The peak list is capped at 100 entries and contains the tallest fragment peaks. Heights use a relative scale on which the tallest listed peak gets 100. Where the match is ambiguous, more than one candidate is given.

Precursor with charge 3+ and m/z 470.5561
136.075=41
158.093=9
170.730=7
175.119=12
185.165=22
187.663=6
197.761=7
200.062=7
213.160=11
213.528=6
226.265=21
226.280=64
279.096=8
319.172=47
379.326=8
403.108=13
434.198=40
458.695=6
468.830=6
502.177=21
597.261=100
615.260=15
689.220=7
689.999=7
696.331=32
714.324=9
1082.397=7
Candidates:
* LVGDDDVVYDSGR, 0.99
Modified residues: none
Theoretical neutral mass: 1408.6470 Da
Cleavages seen: 7 of 12
Taxon: Chlamydomonas reinhardtii
Observed mass: 1408.646 Da
Order taken from the database: L1-V2, G3-D6, S11-G12
Fragment assignments:
mz,ion
175.119,y1
319.172,y3
434.198,y4
597.261,y5
696.331,y6
213.160,b2
615.260,b6
714.324,b7
158.093,y1-NH3
185.165,a2
279.096,YD internal
403.108,GDDD internal
136.075,Y immonium

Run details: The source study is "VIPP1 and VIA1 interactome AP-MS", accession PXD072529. Species listed for the study: Synechocystis sp. PCC 6803 and Chlamydomonas reinhardtii. Conditions of this sample: extract: co-immunoprecipitation eluate, in-gel trypsin digest. The sample was digested using trypsin. Frag. method: HCD.